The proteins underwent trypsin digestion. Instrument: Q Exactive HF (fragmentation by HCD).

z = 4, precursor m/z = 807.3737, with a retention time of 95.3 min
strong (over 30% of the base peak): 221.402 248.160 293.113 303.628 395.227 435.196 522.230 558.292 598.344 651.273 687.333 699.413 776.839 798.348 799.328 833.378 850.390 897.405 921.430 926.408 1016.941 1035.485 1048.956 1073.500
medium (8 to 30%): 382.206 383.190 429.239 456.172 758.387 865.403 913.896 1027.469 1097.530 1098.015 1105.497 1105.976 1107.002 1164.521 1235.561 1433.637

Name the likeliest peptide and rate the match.
RYDSEFQTM[Oxidation]LQHLQPTAENAYEYFTK
How sure: 0.99

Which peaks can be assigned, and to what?
248.160 (y2), 293.113 (internal YE), 395.227 (y3), 435.196 (b3), 456.172 (internal YEY), 522.230 (b4), 558.292 (y4), 651.273 (b5), 687.333 (y5), 776.839 (b12^2+), 798.348 (b6), 833.378 (b13^2+), 850.390 (y6), 897.405 (b14^2+), 921.430 (y7), 926.408 (b7), 1027.469 (b25^3+), 1035.485 (y8), 1164.521 (y9), 1235.561 (y10), 1433.637 (y12)